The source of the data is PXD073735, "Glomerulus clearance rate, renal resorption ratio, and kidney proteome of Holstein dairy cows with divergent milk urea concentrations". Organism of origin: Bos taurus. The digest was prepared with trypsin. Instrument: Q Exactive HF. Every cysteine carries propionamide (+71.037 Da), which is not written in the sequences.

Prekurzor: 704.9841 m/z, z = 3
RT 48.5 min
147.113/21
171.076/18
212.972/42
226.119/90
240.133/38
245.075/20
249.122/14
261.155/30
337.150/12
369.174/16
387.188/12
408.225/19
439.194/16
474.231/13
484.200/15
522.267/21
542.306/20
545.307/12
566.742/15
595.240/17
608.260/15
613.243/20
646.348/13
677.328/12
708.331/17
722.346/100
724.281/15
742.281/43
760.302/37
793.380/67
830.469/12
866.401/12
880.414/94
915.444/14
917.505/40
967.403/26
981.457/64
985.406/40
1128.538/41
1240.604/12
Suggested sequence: EKEEDEPQFTSAGE[+14.0157]NFNK
Confidence in the match: good
Modifications: methylation on E14
Precursor mass error: +1.0 ppm
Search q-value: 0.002
Protein's organism: Bos taurus
Observed mass: 2111.930 Da
Labelled peaks:
- y1, 147.11
- y2, 261.16
- y3, 408.23
- y4, 522.27
- y6, 722.35
- y7, 793.38
- y8, 880.41
- y9, 981.46
- y10, 1128.54
- y12(2+), 677.33
- b3, 387.19
- b6, 760.30
- b8, 985.41
- b9(2+), 566.74
- b2-H2O, 240.13
- b3-H2O, 369.17
- b5-H2O, 613.24
- b6-H2O, 742.28
- b8-H2O, 967.40
- b8-H2O(2+), 484.20
- b10-H2O(2+), 608.26
- internal PQ, 226.12
- internal ED, 245.08
- internal FT, 249.12
- internal PQFT, 474.23